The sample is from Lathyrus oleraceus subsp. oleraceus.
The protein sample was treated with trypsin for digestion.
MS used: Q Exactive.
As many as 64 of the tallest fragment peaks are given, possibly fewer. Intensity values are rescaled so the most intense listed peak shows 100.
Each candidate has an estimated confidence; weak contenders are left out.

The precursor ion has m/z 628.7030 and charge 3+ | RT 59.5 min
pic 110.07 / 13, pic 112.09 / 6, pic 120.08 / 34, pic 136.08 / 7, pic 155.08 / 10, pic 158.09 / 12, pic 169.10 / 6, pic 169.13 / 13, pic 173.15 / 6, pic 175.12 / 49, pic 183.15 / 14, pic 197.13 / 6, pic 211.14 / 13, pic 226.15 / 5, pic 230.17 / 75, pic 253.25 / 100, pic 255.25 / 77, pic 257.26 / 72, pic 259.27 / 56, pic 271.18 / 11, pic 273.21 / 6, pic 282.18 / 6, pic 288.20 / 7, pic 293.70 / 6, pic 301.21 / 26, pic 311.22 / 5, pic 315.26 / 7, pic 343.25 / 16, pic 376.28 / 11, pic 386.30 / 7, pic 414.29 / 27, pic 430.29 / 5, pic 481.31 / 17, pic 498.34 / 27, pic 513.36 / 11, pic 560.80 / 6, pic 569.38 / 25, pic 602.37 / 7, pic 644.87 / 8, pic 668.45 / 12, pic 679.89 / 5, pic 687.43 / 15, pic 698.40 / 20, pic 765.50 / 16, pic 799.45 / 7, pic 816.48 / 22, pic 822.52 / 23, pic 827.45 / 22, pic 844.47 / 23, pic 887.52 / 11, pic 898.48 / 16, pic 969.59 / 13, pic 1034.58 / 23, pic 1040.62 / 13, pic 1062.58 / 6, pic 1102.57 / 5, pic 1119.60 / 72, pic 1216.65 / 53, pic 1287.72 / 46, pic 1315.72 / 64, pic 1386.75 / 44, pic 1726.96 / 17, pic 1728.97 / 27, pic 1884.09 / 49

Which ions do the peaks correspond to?
230.17 [tag ion], 1119.60 [b(8)], 1315.72 [b(10)], 1216.65 [b(9)], 175.12 [y(1)], 1884.09 [precursor], 1287.72 [a(10)], 1386.75 [b(11)], 120.08 [imm(F)], 498.34 [y(4)], 569.38 [y(5)], 822.52 [y(8)], 1034.58 [a(7)], 844.47 [b(5)], 827.45 [b(5)-NH3], 816.48 [a(5)], 698.40 [b(4)-NH3], 481.31 [y(4)-NH3], 343.25 [b(1)], 898.48 [b(6)-NH3], 765.50 [y(7)], 183.15 [int(PL-CO)], 211.14 [int(PL)], 1040.62 [y(10)], 969.59 [y(9)], 169.13 [int(PV-CO)], 668.45 [y(6)], 158.09 [y(1)-NH3], 271.18 [y(2)-NH3], 155.08 [int(GP)], 315.26 [a(1)], 288.20 [y(2)], 293.70 [b(3)(2+)], 197.13 [int(PV)], 112.09 [imm(R-NH3)], 1062.58 [b(7)], 282.18 [int(APL)], 169.10 [int(AP)], 1102.57 [b(8)-NH3], 430.29 [b(2)]

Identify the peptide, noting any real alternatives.
(tmt)-ISREEAFGPVAPLLR (confidence 99%)

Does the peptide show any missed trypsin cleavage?
1 left uncut: after R3.

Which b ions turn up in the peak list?
b1, b2, b3, b5, b7, b8, b9, b10 and b11.

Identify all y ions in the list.
y1, y2, y4, y5, y6, y7, y8, y9 and y10.